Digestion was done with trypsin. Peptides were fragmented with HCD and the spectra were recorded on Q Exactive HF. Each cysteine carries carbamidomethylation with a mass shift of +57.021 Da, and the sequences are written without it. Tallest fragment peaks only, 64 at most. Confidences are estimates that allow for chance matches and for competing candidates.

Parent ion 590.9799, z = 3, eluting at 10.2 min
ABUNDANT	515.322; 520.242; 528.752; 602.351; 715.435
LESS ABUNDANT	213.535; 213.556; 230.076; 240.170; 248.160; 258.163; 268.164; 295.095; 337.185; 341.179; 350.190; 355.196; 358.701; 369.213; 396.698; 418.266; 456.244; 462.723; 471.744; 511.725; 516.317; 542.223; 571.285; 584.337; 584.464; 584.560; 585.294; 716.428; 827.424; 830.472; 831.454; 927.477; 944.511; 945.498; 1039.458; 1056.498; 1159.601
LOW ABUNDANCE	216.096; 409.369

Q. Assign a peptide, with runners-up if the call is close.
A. KKEEPSQNDISPK[Acetyl]TK, 98%

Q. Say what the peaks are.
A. y2 (248.160), y3 (418.266), y4 (515.322), y4²⁺ (258.163), y5 (602.351), y6 (715.435), y7 (830.472), y8 (944.511), y10 (1159.601), b6²⁺ (350.190), b7 (827.424), b9 (1056.498), b9²⁺ (528.752), b10²⁺ (585.294), y5-H2O (584.337), y8-NH3 (927.477), b2-NH3 (240.170), b3-NH3 (369.213), b6-H2O²⁺ (341.179), b8-NH3²⁺ (462.723), b9-NH3 (1039.458), b9-NH3²⁺ (520.242), internal SQ (216.096), internal ND (230.076), internal PK[Acetyl] (268.164), internal SPK[Acetyl]-H2O (337.185), internal SPK[Acetyl] (355.196), internal SPK[Acetyl]T (456.244), internal PSQND (542.223)

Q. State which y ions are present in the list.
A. y2, y3, y4, y5, y6, y7, y8 and y10.

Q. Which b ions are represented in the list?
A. b6, b7, b9 and b10.

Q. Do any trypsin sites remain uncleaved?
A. Missed after K1 and K2; count 2.

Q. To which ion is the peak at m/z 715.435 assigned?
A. That's y6 at m/z 715.435, in other words the last 6 residues (ISPKTK), charge 1+.